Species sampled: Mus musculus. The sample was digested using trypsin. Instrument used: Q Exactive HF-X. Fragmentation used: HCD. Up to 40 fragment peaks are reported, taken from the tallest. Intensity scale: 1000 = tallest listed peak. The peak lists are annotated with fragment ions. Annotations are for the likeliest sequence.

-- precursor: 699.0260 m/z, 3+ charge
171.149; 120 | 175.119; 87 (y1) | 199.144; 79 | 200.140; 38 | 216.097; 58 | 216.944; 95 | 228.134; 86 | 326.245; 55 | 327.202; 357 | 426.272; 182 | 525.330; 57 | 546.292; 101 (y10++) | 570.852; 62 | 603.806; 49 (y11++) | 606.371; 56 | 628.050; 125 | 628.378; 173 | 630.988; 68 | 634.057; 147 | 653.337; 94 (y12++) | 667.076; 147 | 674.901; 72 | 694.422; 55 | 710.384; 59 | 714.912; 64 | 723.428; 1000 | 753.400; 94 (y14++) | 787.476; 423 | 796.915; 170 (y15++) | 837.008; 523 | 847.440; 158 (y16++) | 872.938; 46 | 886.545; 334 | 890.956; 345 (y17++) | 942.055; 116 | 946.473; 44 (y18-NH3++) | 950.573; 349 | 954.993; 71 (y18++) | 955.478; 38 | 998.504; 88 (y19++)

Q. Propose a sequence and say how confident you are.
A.
1) VSQSTSSLVDTSVSTTSRPR (confident, 99%)

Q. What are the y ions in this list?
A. y1, y10, y11, y12, y14, y15, y16, y17, y18 and y19.

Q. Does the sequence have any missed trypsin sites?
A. None present.

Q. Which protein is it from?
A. Patatin-like phospholipase domain-containing protein 6 (Pnpla6, Q3TRM4), residues 99 to 118.